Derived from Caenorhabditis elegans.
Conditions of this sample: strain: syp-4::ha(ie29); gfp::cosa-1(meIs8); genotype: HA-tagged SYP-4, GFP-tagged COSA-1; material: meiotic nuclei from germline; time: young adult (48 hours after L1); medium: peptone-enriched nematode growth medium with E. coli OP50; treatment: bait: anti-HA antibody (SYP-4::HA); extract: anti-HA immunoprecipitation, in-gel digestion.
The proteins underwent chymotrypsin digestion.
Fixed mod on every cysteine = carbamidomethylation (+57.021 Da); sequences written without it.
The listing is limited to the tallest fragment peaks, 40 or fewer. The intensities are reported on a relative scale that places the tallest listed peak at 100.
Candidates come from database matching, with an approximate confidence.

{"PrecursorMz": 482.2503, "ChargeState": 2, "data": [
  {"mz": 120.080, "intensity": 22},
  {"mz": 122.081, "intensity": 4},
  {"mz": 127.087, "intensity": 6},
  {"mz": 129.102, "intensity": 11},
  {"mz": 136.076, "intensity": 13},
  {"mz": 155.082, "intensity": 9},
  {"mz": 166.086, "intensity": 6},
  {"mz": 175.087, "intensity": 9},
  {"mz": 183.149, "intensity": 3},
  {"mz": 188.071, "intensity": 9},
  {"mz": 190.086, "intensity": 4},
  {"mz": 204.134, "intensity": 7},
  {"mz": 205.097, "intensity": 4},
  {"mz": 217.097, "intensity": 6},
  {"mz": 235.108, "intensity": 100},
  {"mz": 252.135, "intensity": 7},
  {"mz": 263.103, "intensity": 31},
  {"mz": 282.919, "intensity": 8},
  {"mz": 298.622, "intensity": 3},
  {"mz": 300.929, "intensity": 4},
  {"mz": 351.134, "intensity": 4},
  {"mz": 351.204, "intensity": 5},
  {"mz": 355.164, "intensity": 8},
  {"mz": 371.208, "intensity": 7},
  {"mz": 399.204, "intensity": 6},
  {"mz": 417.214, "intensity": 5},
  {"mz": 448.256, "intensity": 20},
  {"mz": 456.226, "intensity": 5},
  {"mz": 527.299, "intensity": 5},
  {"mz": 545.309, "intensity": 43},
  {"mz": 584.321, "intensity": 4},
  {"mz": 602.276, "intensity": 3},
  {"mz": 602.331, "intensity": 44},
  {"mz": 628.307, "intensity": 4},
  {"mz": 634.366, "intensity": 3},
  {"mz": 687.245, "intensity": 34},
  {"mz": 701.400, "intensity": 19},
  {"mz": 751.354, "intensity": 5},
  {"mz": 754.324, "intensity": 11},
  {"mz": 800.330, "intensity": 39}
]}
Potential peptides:
1. DFVGPPFGK (confident)
PTMs: none; Molecular formula: C47H66N10O12; Monoisotopic mass: 962.4862 Da; Error: -0.1 ppm; Intensity explained: 62%; From protein: Hydroxyacid-oxoacid transhydrogenase, mitochondrial (hphd-1, Q9U2M4); Protein positions: 159-167; Organism: Caenorhabditis elegans; Observed mass: 962.486 Da
Assignments: {"204.134": "y2", "351.204": "y3", "448.256": "y4", "545.309": "y5", "602.331": "y6", "701.400": "y7", "263.103": "b2", "129.102": "y1-H2O", "235.108": "a2", "127.087": "int(GP-CO)", "155.082": "int(GP)", "205.097": "int(FG)", "252.135": "int(GPP)", "399.204": "int(GPPF)", "120.080": "immonium F"}